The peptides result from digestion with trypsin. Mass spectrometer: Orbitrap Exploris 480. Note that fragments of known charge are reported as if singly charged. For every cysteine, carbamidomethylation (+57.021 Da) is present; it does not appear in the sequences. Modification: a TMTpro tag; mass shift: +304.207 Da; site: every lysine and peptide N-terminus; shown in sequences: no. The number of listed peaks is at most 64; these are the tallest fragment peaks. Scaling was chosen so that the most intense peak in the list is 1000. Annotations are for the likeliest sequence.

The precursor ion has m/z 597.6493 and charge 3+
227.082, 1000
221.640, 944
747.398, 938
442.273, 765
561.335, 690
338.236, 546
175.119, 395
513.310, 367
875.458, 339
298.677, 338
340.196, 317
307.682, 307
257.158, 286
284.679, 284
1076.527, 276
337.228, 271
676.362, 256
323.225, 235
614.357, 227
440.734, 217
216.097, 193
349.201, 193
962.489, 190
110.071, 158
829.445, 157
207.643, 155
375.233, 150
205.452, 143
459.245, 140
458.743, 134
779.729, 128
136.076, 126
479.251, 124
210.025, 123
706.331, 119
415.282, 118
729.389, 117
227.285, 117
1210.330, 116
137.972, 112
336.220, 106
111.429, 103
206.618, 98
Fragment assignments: 221.640 is b1++, 747.398 is y7, 442.273 is b1, 561.335 is y5, 175.119 is y1, 513.310 is b2, 875.458 is y8, 298.677 is b3-H2O++, 307.682 is b3++, 257.158 is b2++, 1076.527 is y10, 676.362 is y6, 614.357 is b3, 216.097 is internal TN, 349.201 is b4-H2O++, 962.489 is y9, 110.071 is immonium H, 829.445 is b5, 375.233 is y3, 459.245 is b6++ M+1, 458.743 is b6++, 729.389 is y7-H2O
Match: HATTNSQADSVLSR
Estimated confidence: secure
Modified residues: only the fixed ones | Elemental formula: C67[13C]7H124N22[15N]2O27 | Theoretical neutral mass: 1789.9243 Da | Precursor error: +1.0 ppm | Cleavages seen: 11 of 13 | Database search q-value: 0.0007 | Observed mass: 1789.926 Da